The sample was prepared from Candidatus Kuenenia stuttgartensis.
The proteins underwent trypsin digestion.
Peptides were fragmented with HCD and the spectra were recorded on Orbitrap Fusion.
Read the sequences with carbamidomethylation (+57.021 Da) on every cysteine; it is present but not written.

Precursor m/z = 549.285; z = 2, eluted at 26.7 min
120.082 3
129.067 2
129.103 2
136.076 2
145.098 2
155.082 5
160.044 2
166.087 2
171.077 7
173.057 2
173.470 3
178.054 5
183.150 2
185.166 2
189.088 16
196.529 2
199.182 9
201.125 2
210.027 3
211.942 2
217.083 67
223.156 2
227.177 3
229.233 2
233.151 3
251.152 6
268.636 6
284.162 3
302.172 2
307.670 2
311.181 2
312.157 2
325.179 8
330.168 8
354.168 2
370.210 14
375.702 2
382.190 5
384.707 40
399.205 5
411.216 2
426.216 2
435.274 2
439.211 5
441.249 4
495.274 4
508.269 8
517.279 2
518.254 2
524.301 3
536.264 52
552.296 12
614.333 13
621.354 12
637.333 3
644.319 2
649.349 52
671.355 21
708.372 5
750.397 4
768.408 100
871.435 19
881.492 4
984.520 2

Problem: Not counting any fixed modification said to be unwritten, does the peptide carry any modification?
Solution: No reportable modification.

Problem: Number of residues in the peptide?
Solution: 10 residues in total.

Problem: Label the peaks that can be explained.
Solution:
120.082: F immonium
155.082: int PG
189.088: a2
217.083: b2
223.156: int HI-CO
233.151: y2
251.152: int HI
302.172: a3
307.670: y5++
312.157: b3-H2O
330.168: b3
370.210: y3
375.702: y7-H2O++
382.190: int PFH
384.707: y7++
399.205: int PGPF
439.211: int GPFH
441.249: y8++
495.274: int PFHI
517.279: y4
536.264: int PGPFH
614.333: y5
649.349: int PGPFHI
671.355: y6
750.397: y7-H2O
768.408: y7
881.492: y8

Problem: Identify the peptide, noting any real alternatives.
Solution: TDLPGPFHIT
Confidence: 99%

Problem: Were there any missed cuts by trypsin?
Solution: None.